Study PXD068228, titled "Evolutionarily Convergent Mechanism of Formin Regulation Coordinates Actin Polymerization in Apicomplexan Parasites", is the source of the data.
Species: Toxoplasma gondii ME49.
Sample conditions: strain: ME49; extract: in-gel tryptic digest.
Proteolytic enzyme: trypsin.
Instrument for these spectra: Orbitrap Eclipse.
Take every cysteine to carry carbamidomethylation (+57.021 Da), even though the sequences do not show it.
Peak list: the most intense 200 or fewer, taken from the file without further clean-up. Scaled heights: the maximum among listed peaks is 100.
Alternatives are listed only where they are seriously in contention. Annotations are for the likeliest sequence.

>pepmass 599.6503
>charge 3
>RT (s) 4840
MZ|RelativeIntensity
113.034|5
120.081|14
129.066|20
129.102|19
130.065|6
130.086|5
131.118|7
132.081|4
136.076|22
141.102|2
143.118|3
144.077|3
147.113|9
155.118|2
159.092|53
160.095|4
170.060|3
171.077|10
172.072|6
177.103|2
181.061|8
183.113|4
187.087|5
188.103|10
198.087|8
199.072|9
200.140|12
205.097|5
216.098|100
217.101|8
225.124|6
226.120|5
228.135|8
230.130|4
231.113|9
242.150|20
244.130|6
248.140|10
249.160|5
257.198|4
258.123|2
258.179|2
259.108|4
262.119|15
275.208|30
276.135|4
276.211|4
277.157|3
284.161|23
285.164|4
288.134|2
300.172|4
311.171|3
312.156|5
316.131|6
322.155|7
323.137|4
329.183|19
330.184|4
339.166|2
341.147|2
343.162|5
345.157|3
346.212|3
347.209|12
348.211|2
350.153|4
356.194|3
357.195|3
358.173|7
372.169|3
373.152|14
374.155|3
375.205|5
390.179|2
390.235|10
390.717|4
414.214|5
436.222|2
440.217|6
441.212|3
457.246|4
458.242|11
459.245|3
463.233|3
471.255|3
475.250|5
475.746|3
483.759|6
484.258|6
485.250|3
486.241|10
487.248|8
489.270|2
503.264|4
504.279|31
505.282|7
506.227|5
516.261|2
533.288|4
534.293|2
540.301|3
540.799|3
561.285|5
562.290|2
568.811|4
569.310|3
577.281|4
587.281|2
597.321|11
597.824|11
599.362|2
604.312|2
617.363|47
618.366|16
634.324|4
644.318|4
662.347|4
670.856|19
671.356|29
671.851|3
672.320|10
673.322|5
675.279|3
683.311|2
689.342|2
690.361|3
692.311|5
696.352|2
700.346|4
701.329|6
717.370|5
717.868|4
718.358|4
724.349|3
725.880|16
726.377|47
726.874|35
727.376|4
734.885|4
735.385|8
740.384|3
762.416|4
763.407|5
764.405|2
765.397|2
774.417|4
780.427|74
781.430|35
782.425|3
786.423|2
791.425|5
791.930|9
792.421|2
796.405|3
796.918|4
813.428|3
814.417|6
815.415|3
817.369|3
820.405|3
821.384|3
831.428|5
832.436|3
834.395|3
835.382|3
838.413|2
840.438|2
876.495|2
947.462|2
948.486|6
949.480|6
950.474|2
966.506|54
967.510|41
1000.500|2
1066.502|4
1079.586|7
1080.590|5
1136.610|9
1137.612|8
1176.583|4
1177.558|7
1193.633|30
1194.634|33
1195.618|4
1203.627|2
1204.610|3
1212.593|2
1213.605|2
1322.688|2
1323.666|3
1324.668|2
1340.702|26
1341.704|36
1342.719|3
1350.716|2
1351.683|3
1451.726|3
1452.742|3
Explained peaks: 120.081 -> immonium F, 129.102 -> y(1)-H2O, 130.086 -> y(1)-NH3, 136.076 -> immonium Y, 147.113 -> y(1), 159.092 -> immonium W, 160.095 -> immonium W M+1, 177.103 -> internal-FG-CO, 188.103 -> a(2), 198.087 -> b(2)-H2O, 199.072 -> b(2)-NH3, 200.140 -> internal-NI-CO, 205.097 -> internal-FG, 216.098 -> b(2), 217.101 -> b(2) M+1, 228.135 -> internal-NI, 242.150 -> internal-IQ, 244.130 -> y(4)-NH3²⁺, 248.140 -> internal-QF-CO, 249.160 -> internal-YL-CO, 257.198 -> y(2)-H2O, 258.179 -> y(2)-NH3, 262.119 -> internal-FGG, 275.208 -> y(2), 276.135 -> internal-QF, 276.211 -> y(2) M+1, 277.157 -> internal-YL, 300.172 -> internal-LW, 311.171 -> b(3)-H2O, 312.156 -> b(3)-NH3, 322.155 -> internal-WY-CO, 329.183 -> b(3), 330.184 -> b(3) M+1, 343.162 -> internal-LND, 350.153 -> internal-WY, 356.194 -> internal-NIQ, 357.195 -> internal-GLW, 358.173 -> internal-NDK, 375.205 -> internal-FGGL, 390.179 -> internal-QFGG, 390.235 -> y(3), 390.717 -> y(6)²⁺, 414.214 -> internal-GGLW, 440.217 -> b(4)-NH3, 457.246 -> b(4), 463.233 -> internal-LWY, 471.255 -> internal-LNDK, 483.759 -> y(7)²⁺, 484.258 -> y(7)²⁺ M+1, 503.264 -> internal-NIQF, 504.279 -> y(4), 505.282 -> y(4) M+1, 506.227 -> internal-YLND, 540.301 -> y(8)²⁺, 540.799 -> y(8)²⁺ M+1, 568.811 -> y(9)²⁺, 569.310 -> y(9)²⁺ M+1, 577.281 -> internal-WYLN, 587.281 -> b(5)-NH3, 597.321 -> y(10)²⁺, 597.824 -> y(10)²⁺ M+1, 604.312 -> b(5), 617.363 -> y(5), 618.366 -> y(5) M+1, 662.347 -> y(11)-NH3²⁺, 670.856 -> y(11)²⁺, 671.356 -> y(11)²⁺ M+1, 690.361 -> a(7), 700.346 -> b(7)-H2O, 701.329 -> b(7)-NH3, 718.358 -> b(7), 725.880 -> y(12)-H2O²⁺, 726.377 -> y(12)-NH3²⁺, 726.874 -> y(12)-NH3²⁺ M+1, 727.376 -> y(12)-NH3²⁺ M+2, 734.885 -> y(12)²⁺, 762.416 -> y(6)-H2O, 763.407 -> y(6)-NH3, 764.405 -> y(6)-NH3 M+1, 780.427 -> y(6), 781.430 -> y(6) M+1, 791.425 -> y(13)²⁺, 813.428 -> b(8)-H2O, 814.417 -> b(8)-NH3, 815.415 -> b(8)-NH3 M+1, 949.480 -> y(7)-NH3, 966.506 -> y(7), 967.510 -> y(7) M+1, 1000.500 -> b(9)-NH3, 1079.586 -> y(8), 1080.590 -> y(8) M+1, 1136.610 -> y(9), 1137.612 -> y(9) M+1, 1193.633 -> y(10), 1194.634 -> y(10) M+1, 1322.688 -> y(11)-H2O, 1323.666 -> y(11)-NH3, 1324.668 -> y(11)-NH3 M+1, 1340.702 -> y(11), 1341.704 -> y(11) M+1, 1342.719 -> y(11) M+2, 1451.726 -> y(12)-NH3, 1452.742 -> y(12)-NH3 M+1
Likeliest peptide: TNIQFGGLWYLNDKK (near certain)
Formula: C84H125N21O23 | Theoretical neutral mass: 1795.9257 Da | Mass error: +1.9 ppm | Intensity explained: 74% | Species: Toxoplasma gondii | Order taken from the database: T1-N2